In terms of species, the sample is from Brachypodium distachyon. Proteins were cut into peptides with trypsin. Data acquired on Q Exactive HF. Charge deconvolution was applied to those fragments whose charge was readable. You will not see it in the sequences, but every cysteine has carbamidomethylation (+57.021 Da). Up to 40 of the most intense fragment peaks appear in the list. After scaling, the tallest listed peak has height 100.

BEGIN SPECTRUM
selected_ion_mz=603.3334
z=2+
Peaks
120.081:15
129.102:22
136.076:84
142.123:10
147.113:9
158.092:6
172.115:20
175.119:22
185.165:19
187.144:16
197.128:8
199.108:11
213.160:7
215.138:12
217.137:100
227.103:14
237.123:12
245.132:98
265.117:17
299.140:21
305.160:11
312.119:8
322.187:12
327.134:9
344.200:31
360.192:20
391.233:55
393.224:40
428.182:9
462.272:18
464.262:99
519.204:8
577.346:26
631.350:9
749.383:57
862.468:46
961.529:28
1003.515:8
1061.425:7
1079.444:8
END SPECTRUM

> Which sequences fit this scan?
#1 MLVIGTEAPFK - very strong

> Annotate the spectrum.
| m/z | ion |
|---|---|
| 120.081 | imm(F) |
| 129.102 | y1-H2O |
| 147.113 | y1 |
| 185.165 | LV-CO internal |
| 213.160 | LV internal |
| 217.137 | a2 |
| 245.132 | b2 |
| 344.200 | b3 |
| 391.233 | y3 |
| 462.272 | y4 |
| 749.383 | y7 |
| 862.468 | y8 |
| 961.529 | y9 |

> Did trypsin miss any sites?
Missed sites: 0.

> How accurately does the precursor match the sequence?
The theoretical m/z is 603.3336, which gives an error of -0.3 ppm.

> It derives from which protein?
Elongation factor 1-gamma 2 (LOC100832936, I1GXU5), residues 339 to 349.